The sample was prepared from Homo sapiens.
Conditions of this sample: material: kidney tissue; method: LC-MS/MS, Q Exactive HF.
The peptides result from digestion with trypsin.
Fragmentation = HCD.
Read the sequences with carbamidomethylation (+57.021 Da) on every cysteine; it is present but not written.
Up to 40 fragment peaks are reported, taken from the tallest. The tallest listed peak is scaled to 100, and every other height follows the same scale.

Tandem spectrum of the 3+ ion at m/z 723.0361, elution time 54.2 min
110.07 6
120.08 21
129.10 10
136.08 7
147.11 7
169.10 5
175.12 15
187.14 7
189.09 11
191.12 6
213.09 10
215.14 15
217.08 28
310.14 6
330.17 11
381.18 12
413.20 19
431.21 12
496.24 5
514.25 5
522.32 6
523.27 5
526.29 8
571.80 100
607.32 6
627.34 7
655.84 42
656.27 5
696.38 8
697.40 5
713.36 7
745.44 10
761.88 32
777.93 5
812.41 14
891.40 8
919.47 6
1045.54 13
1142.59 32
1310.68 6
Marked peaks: 175.12 is y_1+, 522.32 is y_4+, 1045.54 is y_9+, 523.27 is y_9++, 1142.59 is y_10+, 571.80 is y_10++, 607.32 is y_11++, 1310.68 is y_12+, 655.84 is y_12++, 713.36 is y_13++, 761.88 is y_14++, 812.41 is y_15++, 919.47 is y_17++, 217.08 is b_2+, 330.17 is b_3+, 431.21 is b_4+, 413.20 is b_4-H2O+, 526.29 is b_5-H2O+, 627.34 is b_6-H2O+, 189.09 is a_2+, 169.10 is int(PA), 187.14 is int(LT-CO), 213.09 is int(PD), 215.14 is int(LT), 310.14 is int(PDP), 381.18 is int(PDPA), 110.07 is immonium H
ID: SELTLTPDPAPPMAHSPLHR
Estimated probability: 99%
Next best: none in contention
Modified residues: none
Molecular formula: C95H151N27O29S
Theoretical neutral mass: 2166.0892 Da
Matched intensity: 81%
Cleavages seen: 12 of 19
Protein match: Sphingosine kinase 2 (SPHK2, Q9NRA0)
Residues: 399-418
Taxon: Homo sapiens
Neutral mass: 2166.086 Da